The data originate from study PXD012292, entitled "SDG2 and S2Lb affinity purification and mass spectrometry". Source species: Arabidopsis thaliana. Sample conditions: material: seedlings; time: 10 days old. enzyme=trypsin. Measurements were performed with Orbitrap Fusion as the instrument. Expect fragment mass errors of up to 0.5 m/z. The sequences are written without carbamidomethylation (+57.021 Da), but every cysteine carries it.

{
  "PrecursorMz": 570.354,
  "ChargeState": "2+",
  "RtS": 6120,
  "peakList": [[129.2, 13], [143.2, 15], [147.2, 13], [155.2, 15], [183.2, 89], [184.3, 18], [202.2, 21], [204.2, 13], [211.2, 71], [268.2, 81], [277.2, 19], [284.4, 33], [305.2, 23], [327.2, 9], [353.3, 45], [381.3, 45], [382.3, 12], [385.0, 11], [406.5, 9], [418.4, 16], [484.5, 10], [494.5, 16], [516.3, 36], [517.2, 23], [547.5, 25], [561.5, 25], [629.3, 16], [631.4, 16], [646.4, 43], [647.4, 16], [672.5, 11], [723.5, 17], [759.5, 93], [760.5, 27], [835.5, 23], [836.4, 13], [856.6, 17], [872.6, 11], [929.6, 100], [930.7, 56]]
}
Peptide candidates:
1. [+26.0157]-LAGILVELTGK (prob. 85%)
Monoisotopic mass: 1138.6962 Da | Intensity explained: 74% | Bonds covered: 9 of 10 | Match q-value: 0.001 | Observed mass: 1138.693 Da | Stretches of unproven order: L1-A2
Identified fragments: y9 929.6, y7 759.5, a2 183.2, b3 268.2, b2 211.2, y9 M+1 930.7, a4 353.3, b4 381.3, y6 646.4, y7 M+1 760.5, prec-H2O++ 561.5, y5 547.5, y3 305.2, b8 835.5, y4 418.4, y6 M+1 647.4, b5 494.5, y2 204.2, y1 147.2, y1-H2O 129.2, b8 M+1 836.4, b4 M+1 382.3, y8 872.6